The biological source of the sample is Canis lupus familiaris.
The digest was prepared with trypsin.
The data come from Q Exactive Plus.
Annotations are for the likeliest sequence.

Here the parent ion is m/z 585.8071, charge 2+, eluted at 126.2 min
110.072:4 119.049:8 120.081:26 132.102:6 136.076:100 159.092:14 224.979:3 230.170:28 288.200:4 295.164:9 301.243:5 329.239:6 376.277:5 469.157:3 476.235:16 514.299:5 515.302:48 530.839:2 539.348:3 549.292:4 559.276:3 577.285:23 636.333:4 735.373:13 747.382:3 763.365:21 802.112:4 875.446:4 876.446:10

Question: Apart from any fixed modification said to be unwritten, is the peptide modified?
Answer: Yes. To be listed: a TMT 6/10/11-plex tag on the N-terminus.

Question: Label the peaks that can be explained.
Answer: 132.10 is y1; 136.08 is Y immonium; 159.09 is W immonium; 230.17 is cleaved tag; 295.16 is y2; 476.24 is b2; 549.29 is a3; 559.28 is b3-18; 577.29 is b3; 735.37 is a4; 763.37 is b4; 876.45 is b5

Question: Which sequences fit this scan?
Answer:
1. (tmt)-MDTWLYL (0.98)

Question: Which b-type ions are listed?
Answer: b2, b3, b4 and b5.

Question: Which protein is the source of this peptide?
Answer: Serotransferrin (INHCA, A0A8C0TKF4), residues 382 to 388 (not unique: other genes encoding it, 1).